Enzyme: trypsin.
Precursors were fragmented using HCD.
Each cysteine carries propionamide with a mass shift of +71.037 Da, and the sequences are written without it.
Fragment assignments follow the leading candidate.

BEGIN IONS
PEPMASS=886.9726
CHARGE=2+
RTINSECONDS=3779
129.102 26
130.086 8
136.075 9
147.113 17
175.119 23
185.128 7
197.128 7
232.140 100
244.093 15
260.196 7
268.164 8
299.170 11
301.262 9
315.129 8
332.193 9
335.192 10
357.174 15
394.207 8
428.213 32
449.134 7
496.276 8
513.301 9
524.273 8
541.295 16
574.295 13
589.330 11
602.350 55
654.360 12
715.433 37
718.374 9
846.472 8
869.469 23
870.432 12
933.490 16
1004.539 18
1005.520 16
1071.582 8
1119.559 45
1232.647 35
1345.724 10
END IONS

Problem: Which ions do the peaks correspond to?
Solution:
y1 +K	147.113
y2 +I	260.196
y6	589.330
y7 +E	718.374
y8 +K	846.472
y9 +S	933.490
y10 +A	1004.539
y11 +D	1119.559
y12 +I	1232.647
y13 +L	1345.724
b2 +LA	185.128
b3 +N	299.170
b4 +E	428.213
b5 +L	541.295
y1-18	129.102
y1-17	130.086
b5-17	524.273
a5	513.301
internal ANE	315.129
internal NEL	357.174

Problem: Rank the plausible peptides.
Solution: LANELIDASKESGNAIK
P(correct): 0.99